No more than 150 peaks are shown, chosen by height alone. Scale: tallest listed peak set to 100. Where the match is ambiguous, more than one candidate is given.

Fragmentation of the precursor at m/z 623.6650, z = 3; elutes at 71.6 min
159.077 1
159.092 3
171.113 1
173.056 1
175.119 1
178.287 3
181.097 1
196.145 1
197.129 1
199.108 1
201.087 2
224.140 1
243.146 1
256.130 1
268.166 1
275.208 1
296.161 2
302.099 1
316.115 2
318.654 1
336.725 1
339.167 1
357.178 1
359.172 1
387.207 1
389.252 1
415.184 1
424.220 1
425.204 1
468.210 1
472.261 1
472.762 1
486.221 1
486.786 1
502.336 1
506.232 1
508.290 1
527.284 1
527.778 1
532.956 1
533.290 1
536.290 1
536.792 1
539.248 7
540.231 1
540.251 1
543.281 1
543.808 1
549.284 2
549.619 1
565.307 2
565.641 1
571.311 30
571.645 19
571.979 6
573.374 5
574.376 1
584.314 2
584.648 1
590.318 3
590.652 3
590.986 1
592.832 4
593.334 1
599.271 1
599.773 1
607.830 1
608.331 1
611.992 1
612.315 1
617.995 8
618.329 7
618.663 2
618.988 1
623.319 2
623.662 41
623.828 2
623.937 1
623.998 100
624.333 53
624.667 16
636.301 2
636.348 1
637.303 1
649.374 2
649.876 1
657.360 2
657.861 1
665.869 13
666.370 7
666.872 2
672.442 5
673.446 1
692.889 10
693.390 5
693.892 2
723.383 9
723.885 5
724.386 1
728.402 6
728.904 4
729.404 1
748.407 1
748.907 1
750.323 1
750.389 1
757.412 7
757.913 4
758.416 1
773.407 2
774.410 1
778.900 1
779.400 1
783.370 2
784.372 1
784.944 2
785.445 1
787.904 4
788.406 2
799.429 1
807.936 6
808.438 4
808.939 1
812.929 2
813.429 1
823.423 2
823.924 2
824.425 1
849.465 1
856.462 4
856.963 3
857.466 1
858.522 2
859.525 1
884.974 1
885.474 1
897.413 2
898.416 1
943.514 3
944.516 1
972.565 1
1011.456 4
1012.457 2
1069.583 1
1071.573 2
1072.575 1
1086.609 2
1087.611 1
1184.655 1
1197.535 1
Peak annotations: nothing assigned
Suggested sequence: unknown

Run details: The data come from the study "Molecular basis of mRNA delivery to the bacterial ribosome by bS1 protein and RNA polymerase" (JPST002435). The sample under study is from Escherichia coli. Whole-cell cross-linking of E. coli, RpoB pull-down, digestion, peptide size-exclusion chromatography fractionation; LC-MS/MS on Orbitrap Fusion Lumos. Experimental condition: fraction: peptide SEC fraction 10. The digest was prepared with trypsin. Mass spectrometer Orbitrap Fusion Lumos, fragmentation HCD.